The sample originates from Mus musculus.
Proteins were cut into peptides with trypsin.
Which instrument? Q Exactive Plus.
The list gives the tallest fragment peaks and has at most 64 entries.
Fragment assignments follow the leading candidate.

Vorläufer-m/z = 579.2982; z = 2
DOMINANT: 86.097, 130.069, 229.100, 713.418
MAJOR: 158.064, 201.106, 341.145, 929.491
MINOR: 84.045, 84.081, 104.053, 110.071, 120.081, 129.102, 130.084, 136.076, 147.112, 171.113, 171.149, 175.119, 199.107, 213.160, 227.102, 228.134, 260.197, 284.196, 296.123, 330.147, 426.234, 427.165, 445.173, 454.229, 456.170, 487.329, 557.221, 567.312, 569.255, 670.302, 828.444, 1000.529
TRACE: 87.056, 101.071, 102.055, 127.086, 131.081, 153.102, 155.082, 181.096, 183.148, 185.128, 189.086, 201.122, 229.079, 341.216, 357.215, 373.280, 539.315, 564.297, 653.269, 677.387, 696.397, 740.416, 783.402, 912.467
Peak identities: 147.112 [y1 +K], 260.197 [y2 +I], 373.280 [y3 +I], 487.329 [y4 +N], 713.418 [y6 +PE], 357.215 [y6 2+], 828.444 [y7 +D], 929.491 [y8 +T], 1000.529 [y9 +A], 158.064 [b1 +(+26)-M], 229.100 [b2 +A], 330.147 [b3 +T], 445.173 [b4 +D], 129.102 [y1-H2O], 130.084 [y1-NH3], 696.397 [y6-NH3], 912.467 [y8-NH3], 427.165 [b4-H2O], 130.069 [a1], 201.106 [a2], 199.107 [int. PE-CO], 227.102 [int. PE], 228.134 [int. NI], 341.145 [int. PEN], 341.216 [int. NII], 454.229 [int. PENI], 456.170 [int. DPEN], 567.312 [int. PENII], 84.045 [imm. E-H2O], 84.081 [imm. K-NH3], 86.097 [imm. L/I], 87.056 [imm. N], 102.055 [imm. E], 104.053 [imm. M]
Ranked matches:
* (+26)-MATDPENIIK: probable
Mods: an acetaldehyde adduct on the N-terminus | Monoisotopic mass: 1156.5798 Da | Explained intensity: 82% | Cleavages seen: 8 of 9 | Species: Mus musculus | Precursor neutral mass: 1156.582 Da